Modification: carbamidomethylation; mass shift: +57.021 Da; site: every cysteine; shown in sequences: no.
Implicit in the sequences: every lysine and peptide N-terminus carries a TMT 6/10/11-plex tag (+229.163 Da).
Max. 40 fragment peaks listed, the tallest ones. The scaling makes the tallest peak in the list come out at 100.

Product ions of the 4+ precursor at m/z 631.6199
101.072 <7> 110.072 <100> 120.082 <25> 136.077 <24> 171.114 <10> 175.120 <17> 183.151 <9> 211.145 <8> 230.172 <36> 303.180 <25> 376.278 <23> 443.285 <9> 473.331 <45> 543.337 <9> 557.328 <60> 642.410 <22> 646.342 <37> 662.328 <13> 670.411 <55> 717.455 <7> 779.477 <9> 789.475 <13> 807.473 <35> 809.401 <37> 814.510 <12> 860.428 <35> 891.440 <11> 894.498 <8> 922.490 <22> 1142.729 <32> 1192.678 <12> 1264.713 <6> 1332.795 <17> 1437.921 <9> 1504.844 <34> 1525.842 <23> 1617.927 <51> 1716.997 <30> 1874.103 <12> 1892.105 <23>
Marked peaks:
101.072 → imm(Q)
110.072 → imm(H)
171.114 → internal-IG
183.151 → internal-PL-28
211.145 → internal-PL
230.172 → cleaved tag
376.278 → y1
443.285 → b3
473.331 → y2
557.328 → b4
670.411 → b5
717.455 → y4
779.477 → a6
807.473 → b6
814.510 → y5
1504.844 → y12
1525.842 → b13
1617.927 → y13
1716.997 → y14
Leading candidate: AAANIHVIGDAIQIAPLMPK with a sodium ion in place of a proton (+21.982 Da) (unlocalised) - probable
Species: Cupriavidus necator

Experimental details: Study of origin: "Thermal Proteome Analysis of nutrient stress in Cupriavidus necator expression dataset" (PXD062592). The sample originates from Cupriavidus necator H16. Conditions of this sample: strain: H16; material: cells. Peptides were produced with trypsin as the protease. Mass spectrometer used: Q Exactive. Charge deconvolution was applied to those fragments whose charge was readable.